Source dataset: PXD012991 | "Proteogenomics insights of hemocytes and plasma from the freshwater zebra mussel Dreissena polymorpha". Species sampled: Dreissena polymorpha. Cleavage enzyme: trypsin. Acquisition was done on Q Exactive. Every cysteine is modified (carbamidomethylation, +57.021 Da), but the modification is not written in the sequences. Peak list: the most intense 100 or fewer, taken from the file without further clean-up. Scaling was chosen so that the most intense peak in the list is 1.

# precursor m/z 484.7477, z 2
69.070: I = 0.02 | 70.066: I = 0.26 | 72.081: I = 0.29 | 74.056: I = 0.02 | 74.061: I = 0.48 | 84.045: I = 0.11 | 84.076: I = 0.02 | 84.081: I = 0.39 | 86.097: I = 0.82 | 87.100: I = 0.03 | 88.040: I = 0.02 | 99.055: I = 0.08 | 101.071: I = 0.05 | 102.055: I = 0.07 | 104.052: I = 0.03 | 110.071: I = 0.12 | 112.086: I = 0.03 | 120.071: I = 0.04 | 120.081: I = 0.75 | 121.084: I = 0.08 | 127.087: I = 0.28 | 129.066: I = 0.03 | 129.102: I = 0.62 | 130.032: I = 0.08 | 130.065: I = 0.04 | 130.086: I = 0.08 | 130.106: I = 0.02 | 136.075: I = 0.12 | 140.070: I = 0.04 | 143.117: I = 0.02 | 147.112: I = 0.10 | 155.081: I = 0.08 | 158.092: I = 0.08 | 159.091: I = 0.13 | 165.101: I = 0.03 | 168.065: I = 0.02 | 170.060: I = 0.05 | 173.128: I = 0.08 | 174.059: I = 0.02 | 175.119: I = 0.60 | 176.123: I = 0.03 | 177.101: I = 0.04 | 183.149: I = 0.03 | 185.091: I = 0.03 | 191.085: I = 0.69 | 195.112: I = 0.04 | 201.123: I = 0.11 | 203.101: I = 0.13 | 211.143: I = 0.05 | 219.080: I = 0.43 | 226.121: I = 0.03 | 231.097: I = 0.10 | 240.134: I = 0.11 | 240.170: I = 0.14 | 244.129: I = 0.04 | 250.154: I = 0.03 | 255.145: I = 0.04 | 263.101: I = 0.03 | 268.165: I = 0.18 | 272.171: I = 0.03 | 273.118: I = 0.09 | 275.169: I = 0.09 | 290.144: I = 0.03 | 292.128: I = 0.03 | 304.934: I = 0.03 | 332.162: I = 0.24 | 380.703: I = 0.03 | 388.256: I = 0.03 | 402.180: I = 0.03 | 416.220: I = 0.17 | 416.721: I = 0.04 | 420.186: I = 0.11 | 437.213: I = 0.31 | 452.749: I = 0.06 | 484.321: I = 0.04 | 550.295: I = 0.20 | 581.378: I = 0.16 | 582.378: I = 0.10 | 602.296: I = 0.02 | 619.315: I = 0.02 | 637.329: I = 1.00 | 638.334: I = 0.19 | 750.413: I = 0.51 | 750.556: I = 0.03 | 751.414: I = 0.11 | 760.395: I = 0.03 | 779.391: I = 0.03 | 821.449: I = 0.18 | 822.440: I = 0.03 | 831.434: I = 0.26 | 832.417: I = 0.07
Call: M(ox)ALSIFDR
Confidence in the match: very strong
Next best: none close
Elemental formula: C42H69N11O13S
Calculated monoisotopic mass: 967.4797 Da
Precursor mass error: +1.2 ppm
Intensity explained: 56%
From protein: lysoplasmalogenase (DPMN_094570, A0A9D4R226)
Order not shown by the fragments: none
Fragment assignments: 637.329 -> y5, 86.097 -> immonium L/I, 120.081 -> immonium F, 191.085 -> a2, 175.119 -> y1, 750.413 -> y6, 219.080 -> b2, 437.213 -> y3, 332.162 -> b3, 550.295 -> y4, 638.334 -> y5 iso1, 821.449 -> y7, 268.165 -> b3-CH4SO, 420.186 -> y3-NH3, 201.123 -> LS internal, 751.414 -> y6 iso1, 273.118 -> y2-NH3, 173.128 -> LS-CO internal, 158.092 -> y1-NH3, 121.084 -> immonium F iso1, 155.081 -> b2-CH4SO, 452.749 -> precursor-CH4SO²⁺, 263.101 -> FD internal, 112.086 -> immonium R-NH3, 104.052 -> immonium M, 176.123 -> y1 iso1, 87.100 -> immonium L/I iso1, 290.144 -> y2, 619.315 -> y5-H2O, 88.040 -> immonium D